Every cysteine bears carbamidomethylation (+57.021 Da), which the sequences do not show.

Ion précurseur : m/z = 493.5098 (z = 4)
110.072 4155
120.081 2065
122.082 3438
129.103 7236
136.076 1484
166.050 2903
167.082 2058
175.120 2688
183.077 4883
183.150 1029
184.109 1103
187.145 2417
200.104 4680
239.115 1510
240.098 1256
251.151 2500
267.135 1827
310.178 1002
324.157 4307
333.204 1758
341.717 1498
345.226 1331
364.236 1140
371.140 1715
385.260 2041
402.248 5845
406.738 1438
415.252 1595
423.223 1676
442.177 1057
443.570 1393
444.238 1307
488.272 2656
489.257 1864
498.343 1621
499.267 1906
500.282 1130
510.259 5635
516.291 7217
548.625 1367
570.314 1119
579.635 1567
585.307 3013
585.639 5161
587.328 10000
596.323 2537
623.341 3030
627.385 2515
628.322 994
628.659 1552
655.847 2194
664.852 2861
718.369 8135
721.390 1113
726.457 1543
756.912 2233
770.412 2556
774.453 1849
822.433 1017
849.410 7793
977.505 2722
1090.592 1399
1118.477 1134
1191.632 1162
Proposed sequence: AQQMALHTLKMMANGGIR (almost certain)
Formula: C82H143N27O23S3
Precursor error: +4.5 ppm
Intensity explained: 51%
Cleavages seen: 15 of 17
Precursor neutral mass: 1970.010 Da
Order taken from the database: A1-Q2, G16-I17
Peak labels: 110.072 imm(H), 175.120 y(1), 183.077 b(2)-NH3, 200.104 b(2), 239.115 HT internal, 251.151 LH internal, 345.226 y(3), 402.248 y(4), 442.177 b(4)-NH3, 443.570 y(12)+++, 489.257 y(9)++, 499.267 y(5)-NH3, 516.291 y(5), 548.625 y(15)+++, 587.328 y(6), 596.323 y(11)++, 655.847 y(12)-H2O++, 664.852 y(12)++, 718.369 y(7), 721.390 y(13)++, 756.912 y(14)++, 822.433 y(15)++, 849.410 y(8), 977.505 y(9), 1090.592 y(10), 1191.632 y(11)

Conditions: Origin (species): Homo sapiens. The proteins had been digested by trypsin. Fragmentation was done with HCD.